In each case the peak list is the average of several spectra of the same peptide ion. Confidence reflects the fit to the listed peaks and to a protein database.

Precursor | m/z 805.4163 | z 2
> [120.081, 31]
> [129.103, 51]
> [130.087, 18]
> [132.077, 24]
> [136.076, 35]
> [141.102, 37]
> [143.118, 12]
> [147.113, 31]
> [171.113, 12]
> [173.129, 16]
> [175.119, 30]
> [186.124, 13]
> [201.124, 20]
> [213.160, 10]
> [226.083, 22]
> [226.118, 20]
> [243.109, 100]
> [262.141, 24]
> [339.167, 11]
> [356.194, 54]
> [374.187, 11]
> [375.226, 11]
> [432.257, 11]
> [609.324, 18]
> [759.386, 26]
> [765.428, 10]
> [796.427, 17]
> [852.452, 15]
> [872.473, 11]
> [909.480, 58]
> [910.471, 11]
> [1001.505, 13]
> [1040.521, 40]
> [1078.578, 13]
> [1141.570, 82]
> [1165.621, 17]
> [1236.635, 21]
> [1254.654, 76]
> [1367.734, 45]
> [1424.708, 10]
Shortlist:
* KGM(cam)ASGAVIESFLDK, probability 55%
* K(cam)GMASGAVIESFLDK, probability 35%
* (cam)-KGMASGAVIESFLDK, probability 5%
Same sequence; the site is what is uncertain.
Annotation, assuming the first:
  147.11 y1 +K
  262.14 y2 +D
  375.23 y3 +L
  609.32 y5 +SF
  1078.58 y10
  1165.62 y11 +S
  1236.64 y12 +A
  1424.71 y13 +M(cam)
  186.12 b2 +KG
  374.19 b3 +M(cam)
  759.39 b8
  872.47 b9 +I
  1001.51 b10 +E
  129.10 y1-H2O
  130.09 y1-NH3
  796.43 parent-H2O++
  120.08 Imm-F

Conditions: The origin of the sample is Escherichia coli. Method used for fragmentation: HCD.